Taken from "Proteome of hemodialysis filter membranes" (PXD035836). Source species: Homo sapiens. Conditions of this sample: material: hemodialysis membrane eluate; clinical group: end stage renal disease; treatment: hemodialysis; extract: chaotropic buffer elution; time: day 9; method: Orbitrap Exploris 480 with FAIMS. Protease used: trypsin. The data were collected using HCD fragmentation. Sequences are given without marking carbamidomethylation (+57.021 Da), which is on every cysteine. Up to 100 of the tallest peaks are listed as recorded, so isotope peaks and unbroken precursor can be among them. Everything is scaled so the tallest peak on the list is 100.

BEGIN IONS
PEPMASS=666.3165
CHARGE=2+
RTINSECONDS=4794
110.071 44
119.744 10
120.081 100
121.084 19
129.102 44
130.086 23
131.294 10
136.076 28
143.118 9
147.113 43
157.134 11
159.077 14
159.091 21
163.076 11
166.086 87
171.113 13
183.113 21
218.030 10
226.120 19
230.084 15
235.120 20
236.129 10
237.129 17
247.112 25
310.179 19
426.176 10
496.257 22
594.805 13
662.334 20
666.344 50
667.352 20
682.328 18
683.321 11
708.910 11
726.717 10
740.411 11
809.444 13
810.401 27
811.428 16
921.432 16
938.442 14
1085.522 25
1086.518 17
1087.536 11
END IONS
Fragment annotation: 147.113 = y1 +K, 310.179 = y2 +Y, 496.257 = y3 +W, 682.328 = y4 +W, 810.401 = y6 +GA, 938.442 = y7 +Q, 1085.522 = y8 +F, 247.112 = b2 +VM[+15.9949], 129.102 = y1-H2O, 130.086 = y1-NH3, 921.432 = y7-NH3, 183.113 = b2-CH4SO, 120.081 = Imm-F, 136.076 = Imm-Y, 159.091 = Imm-W, 121.084 = Imm-F isotope, 1086.518 = y8 isotope
Best hit: VM[+15.9949]FQGAWWYK
Confidence: 99%
PTMs: oxidation on M2; Elemental formula: C66H86N14O14S; Precursor error: +1.2 ppm; Matched intensity: 49%; Bond coverage: 7 of 9; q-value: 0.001; Source protein: Ficolin-2 (FCN2, Q15485); Organism: Homo sapiens; Cleavage: one end was not made by the enzyme